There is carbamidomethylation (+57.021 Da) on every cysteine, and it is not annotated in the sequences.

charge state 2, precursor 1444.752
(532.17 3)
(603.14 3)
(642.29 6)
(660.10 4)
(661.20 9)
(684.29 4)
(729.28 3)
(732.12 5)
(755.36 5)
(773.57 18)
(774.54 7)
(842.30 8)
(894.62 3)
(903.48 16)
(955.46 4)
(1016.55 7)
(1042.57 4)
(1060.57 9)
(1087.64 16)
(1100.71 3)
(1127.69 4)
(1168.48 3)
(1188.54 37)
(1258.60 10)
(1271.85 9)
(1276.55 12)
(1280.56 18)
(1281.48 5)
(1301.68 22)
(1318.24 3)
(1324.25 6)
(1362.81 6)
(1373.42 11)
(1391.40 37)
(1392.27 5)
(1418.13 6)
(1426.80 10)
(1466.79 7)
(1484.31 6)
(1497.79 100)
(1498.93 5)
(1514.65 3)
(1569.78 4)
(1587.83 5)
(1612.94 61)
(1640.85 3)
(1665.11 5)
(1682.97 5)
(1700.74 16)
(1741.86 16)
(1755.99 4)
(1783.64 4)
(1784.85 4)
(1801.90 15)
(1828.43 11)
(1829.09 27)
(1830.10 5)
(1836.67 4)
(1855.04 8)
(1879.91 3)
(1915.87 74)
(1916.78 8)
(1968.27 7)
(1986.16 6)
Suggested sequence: GLASPAYLSLSSEDPVLTALELSNELAK
Confidence: 0.99
Modified residues: none
Molecular formula: C128H210N30O45
Matched intensity: 82%
Taxon: Mus musculus
Observed mass: 2887.489 Da
Peak assignments:
(532.17 3) n/a
(603.14 3) n/a
(642.29 6) b7-H2O
(660.10 4) b7
(661.20 9) y6
(684.29 4) n/a
(729.28 3) n/a
(732.12 5) n/a
(755.36 5) b8-H2O
(773.57 18) b8
(774.54 7) n/a
(842.30 8) b9-H2O
(894.62 3) n/a
(903.48 16) y8
(955.46 4) b10-H2O
(1016.55 7) y9
(1042.57 4) b11-H2O
(1060.57 9) b11
(1087.64 16) y10
(1100.71 3) n/a
(1127.69 4) n/a
(1168.48 3) n/a
(1188.54 37) y11
(1258.60 10) b13-H2O
(1271.85 9) y24-H2O++
(1276.55 12) b13
(1280.56 18) y24++
(1281.48 5) n/a
(1301.68 22) y12
(1318.24 3) n/a
(1324.25 6) y25++
(1362.81 6) n/a
(1373.42 11) b14-H2O
(1391.40 37) b14
(1392.27 5) b14 13C
(1418.13 6) n/a
(1426.80 10) n/a
(1466.79 7) n/a
(1484.31 6) n/a
(1497.79 100) y14
(1498.93 5) y14 13C
(1514.65 3) n/a
(1569.78 4) b16-H2O
(1587.83 5) b16
(1612.94 61) y15
(1640.85 3) n/a
(1665.11 5) n/a
(1682.97 5) b17-H2O
(1700.74 16) b17
(1741.86 16) y16
(1755.99 4) n/a
(1783.64 4) n/a
(1784.85 4) n/a
(1801.90 15) b18
(1828.43 11) n/a
(1829.09 27) y17
(1830.10 5) y17 13C
(1836.67 4) n/a
(1855.04 8) b19-H2O
(1879.91 3) n/a
(1915.87 74) y18
(1916.78 8) y18 13C
(1968.27 7) n/a
(1986.16 6) b20

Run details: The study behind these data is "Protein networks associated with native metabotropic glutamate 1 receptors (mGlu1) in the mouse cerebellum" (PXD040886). Organism of origin: Mus musculus. The protein sample was treated with trypsin for digestion. The instrument was LTQ Orbitrap, and the fragmentation method was CID. Fragments were measured at unit resolution, so match them within 0.5 m/z.